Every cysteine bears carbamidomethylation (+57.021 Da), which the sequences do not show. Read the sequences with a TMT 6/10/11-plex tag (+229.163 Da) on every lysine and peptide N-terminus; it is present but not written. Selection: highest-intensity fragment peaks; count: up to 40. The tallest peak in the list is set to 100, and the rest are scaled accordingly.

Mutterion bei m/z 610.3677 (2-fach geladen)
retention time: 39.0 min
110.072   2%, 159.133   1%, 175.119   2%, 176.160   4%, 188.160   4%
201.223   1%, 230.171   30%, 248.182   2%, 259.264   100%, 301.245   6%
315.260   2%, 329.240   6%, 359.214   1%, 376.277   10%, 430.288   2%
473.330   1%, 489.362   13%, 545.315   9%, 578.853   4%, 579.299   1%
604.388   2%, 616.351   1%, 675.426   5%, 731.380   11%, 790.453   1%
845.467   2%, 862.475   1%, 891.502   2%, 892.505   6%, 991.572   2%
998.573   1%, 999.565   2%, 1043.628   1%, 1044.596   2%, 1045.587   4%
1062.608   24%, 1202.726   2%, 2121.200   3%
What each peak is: 376.277 = y1 +K, 489.362 = y2 +I, 604.388 = y3 +D, 675.426 = y4 +A, 790.453 = y5 +D, 891.502 = y6 +T, 329.240 = b1 +V, 430.288 = b2 +T, 545.315 = b3 +D, 616.351 = b4 +A, 731.380 = b5 +D, 301.245 = a1, 230.171 = tag ion
Assignment: VTDADIK, 99%
Modified residues: only the fixed ones
Formula: C48[13C]8H96N10[15N]2O17
Calculated monoisotopic mass: 1218.7225 Da
Error: -1.4 ppm
Matched intensity: 36%
Backbone bonds with an ion: 6 of 6
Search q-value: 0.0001
From protein: Foldase protein PrsA (prsA, P24327)
Taxon: Bacillus subtilis

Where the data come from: Sample organism: Bacillus subtilis PY79. Conditions of this sample: strain: PY79; material: mature spores; extract: high pH reversed-phase peptide fraction; fraction: 3. enzyme=trypsin. MS instrument: Orbitrap Fusion.